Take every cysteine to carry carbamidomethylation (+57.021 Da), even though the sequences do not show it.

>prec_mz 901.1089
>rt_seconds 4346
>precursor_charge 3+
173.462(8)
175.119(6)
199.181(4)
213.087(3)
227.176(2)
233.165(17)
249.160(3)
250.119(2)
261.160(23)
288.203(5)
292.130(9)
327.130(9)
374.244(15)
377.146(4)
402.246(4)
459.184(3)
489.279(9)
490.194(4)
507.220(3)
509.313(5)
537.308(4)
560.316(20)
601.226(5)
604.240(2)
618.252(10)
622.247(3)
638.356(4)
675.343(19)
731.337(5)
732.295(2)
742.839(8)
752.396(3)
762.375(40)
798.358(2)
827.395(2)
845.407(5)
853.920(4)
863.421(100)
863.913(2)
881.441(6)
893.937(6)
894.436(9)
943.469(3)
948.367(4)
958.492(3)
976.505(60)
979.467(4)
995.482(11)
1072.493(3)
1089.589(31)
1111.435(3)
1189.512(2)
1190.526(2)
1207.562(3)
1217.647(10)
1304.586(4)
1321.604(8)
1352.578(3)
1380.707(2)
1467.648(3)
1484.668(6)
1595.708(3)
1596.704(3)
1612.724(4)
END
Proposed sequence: FLLYTNENPDNYQLITSDASNIR
Reliability: confident, 99%
Precursor mass error: +0.6 ppm; Intensity explained: 85%; Backbone bonds with an ion: 20 of 22; Order not fixed by the main ion series: F1-L2, P9-D10
Peak identities: {"175.119": "y1", "199.181": "int. LL-CO", "213.087": "int. PD", "227.176": "int. LL", "233.165": "a2", "261.160": "b2", "288.203": "y2", "292.130": "int. YQ", "327.130": "int. NPD", "374.244": "b3", "402.246": "y3", "459.184": "int. TNEN", "489.279": "y4", "490.194": "int. PDNY", "509.313": "a4", "537.308": "b4", "560.316": "y5", "618.252": "int. PDNYQ", "638.356": "b5", "675.343": "y6", "731.337": "int. PDNYQL", "752.396": "b6", "762.375": "y7", "845.407": "y8-H2O", "853.920": "y15++", "863.421": "y8", "881.441": "b7", "958.492": "y9-H2O", "976.505": "y9", "995.482": "b8", "1089.589": "y10", "1190.526": "b10-NH3", "1207.562": "b10", "1217.647": "y11", "1304.586": "b11-NH3", "1321.604": "b11", "1380.707": "y12", "1467.648": "b12-NH3", "1484.668": "b12", "1595.708": "b13-NH3", "1596.704": "b13-NH3 isotope", "1612.724": "b13"}

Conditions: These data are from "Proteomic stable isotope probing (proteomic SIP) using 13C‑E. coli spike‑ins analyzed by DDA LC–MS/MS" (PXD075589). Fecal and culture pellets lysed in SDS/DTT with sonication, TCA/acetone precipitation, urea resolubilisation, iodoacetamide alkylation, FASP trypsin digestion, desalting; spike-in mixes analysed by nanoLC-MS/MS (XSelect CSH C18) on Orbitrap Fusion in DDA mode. Recorded for this sample: organism: mouse gut microbiome with Escherichia coli spike-in; material: feces peptides spiked with E. coli peptides; treatment: 13C-labeled E. coli peptide spike-in; dose: 2 atom% 13C. The sample was digested using trypsin. Spectra were recorded on Orbitrap Fusion using HCD fragmentation.